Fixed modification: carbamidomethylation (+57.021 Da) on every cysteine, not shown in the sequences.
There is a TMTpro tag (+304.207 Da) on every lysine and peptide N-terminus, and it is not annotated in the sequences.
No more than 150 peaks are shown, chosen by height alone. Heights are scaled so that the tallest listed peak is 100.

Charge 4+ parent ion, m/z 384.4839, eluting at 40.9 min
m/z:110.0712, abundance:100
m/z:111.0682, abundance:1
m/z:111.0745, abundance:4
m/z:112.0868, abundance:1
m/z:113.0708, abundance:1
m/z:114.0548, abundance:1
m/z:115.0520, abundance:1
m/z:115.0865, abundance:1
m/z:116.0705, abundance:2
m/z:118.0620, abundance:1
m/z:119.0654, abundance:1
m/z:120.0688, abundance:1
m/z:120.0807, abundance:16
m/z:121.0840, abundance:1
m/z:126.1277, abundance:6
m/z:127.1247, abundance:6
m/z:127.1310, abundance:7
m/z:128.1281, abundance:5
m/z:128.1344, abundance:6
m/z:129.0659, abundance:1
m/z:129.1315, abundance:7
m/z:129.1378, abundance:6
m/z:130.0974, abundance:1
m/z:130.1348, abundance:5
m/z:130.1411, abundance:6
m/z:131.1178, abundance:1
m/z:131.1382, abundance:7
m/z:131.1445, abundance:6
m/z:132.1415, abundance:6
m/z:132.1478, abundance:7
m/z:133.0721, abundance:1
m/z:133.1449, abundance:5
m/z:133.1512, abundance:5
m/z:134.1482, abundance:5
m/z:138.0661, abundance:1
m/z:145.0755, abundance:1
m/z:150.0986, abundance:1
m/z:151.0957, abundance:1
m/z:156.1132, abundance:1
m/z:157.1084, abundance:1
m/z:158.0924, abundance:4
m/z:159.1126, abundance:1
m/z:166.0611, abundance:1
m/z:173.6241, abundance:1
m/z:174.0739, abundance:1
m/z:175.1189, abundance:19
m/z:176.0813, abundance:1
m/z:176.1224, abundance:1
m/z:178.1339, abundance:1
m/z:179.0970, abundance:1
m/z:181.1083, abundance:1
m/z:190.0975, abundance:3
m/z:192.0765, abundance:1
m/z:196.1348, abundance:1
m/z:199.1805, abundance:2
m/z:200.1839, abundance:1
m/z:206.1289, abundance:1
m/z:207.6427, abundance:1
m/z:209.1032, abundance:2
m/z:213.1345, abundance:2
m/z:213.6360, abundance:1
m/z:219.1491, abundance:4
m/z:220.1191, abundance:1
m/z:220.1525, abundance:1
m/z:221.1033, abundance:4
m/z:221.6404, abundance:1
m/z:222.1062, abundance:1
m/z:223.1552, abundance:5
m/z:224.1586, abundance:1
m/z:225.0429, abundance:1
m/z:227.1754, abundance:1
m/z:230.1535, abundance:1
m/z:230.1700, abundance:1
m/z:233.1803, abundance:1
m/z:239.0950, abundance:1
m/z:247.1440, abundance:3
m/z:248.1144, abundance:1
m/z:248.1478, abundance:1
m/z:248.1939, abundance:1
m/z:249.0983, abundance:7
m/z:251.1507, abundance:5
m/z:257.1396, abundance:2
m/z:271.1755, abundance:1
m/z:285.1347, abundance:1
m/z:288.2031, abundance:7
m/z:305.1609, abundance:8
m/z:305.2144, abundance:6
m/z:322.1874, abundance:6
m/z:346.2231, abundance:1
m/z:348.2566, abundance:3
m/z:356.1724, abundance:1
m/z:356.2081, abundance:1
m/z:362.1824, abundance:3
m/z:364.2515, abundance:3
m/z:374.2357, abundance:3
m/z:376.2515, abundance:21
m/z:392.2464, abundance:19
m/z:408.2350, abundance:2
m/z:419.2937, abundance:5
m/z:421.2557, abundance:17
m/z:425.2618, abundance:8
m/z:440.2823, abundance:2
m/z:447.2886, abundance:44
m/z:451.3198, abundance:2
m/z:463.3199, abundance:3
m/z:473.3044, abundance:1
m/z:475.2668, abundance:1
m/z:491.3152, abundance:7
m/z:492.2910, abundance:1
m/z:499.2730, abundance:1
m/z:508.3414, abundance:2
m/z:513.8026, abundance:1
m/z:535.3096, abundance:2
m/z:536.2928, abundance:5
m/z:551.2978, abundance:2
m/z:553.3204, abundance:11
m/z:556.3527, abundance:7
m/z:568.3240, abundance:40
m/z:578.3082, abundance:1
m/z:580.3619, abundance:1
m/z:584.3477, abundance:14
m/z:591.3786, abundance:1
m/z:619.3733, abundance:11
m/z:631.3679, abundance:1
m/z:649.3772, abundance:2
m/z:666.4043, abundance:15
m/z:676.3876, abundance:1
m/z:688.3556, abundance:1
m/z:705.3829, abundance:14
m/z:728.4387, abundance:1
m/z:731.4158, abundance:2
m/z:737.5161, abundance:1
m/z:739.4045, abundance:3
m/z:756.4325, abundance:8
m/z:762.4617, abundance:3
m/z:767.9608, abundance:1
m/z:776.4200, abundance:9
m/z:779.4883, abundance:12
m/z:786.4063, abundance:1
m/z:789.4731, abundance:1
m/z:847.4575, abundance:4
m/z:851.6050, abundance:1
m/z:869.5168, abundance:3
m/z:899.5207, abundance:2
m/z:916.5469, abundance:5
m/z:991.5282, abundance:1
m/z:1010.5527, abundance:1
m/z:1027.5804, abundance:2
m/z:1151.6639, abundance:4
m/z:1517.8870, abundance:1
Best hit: SVQHLIQHLR 0.99
Mods: only the fixed ones | Elemental formula: C62[13C]7H116N20[15N]2O17 | Mass error: +0.0 ppm | Intensity explained: 56% | Backbone bonds with an ion: 9 of 9 | From protein: Xaa-Pro aminopeptidase 3 (Xpnpep3, B5DEQ3) | Location: 235-244 | Taxon: Rattus norvegicus | Observed mass: 1533.906 Da | Residues whose order the peaks leave open: none
Assigned peaks: imm H (110.0712) | imm H 13C (111.0745) | imm R-NH3 (112.0868) | reporter (126.1277) | reporter (127.1247) | reporter (127.1310) | reporter (128.1281) | reporter (128.1344) | reporter (129.1315) | reporter (129.1378) | reporter (130.1348) | reporter (130.1411) | reporter (131.1382) | reporter (131.1445) | reporter (132.1415) | reporter (132.1478) | reporter (133.1449) | reporter (133.1512) | reporter (134.1482) | y1-H2O (157.1084) | y1-NH3 (158.0924) | y1 (175.1189) | y1 13C (176.1224) | internal LI-CO (199.1805) | internal LI-CO 13C (200.1839) | y3^2 (213.1345) | y3^2 13C (213.6360) | internal HL-CO (223.1552) | internal HL-CO 13C (224.1586) | internal LI (227.1754) | internal HL (251.1507) | y2-NH3 (271.1755) | y2 (288.2031) | whole tag (305.2144) | a1 (364.2515) | b1 (392.2464) | y3-NH3 (408.2350) | y3 (425.2618) | a2 (463.3199) | b2-H2O (473.3044) | b2 (491.3152) | internal QHLI (492.2910) | y4-H2O (535.3096) | y4-NH3 (536.2928) | y4 (553.3204) | a3 (591.3786) | b3 (619.3733) | y5-NH3 (649.3772) | y5 (666.4043) | a4 (728.4387) | b4-NH3 (739.4045) | b4 (756.4325) | y6-NH3 (762.4617) | prec^2 (767.9608) | y6 (779.4883) | b5 (869.5168) | y7-NH3 (899.5207) | y7 (916.5469) | y8-NH3 (1027.5804)
Further peaks fit a co-eluting peptide: AAHFVFR [z=3] - y2 (322.1874) | y3 (421.2557) | b2 (447.2886) | y4 (568.3240) | b3 (584.3477) | y5 (705.3829) | b4 (731.4158) | y6 (776.4200)

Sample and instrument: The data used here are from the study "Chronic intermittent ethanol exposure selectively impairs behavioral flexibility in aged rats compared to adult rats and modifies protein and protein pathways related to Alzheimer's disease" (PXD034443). Sample organism: Rattus norvegicus. Recorded for this sample: material: hippocampus; time: young adult (8 weeks old at start); tmt mix: ethanol gavage and water gavage rats; fraction: 14. Digestion protease: trypsin. The measurements were made on Q Exactive HF.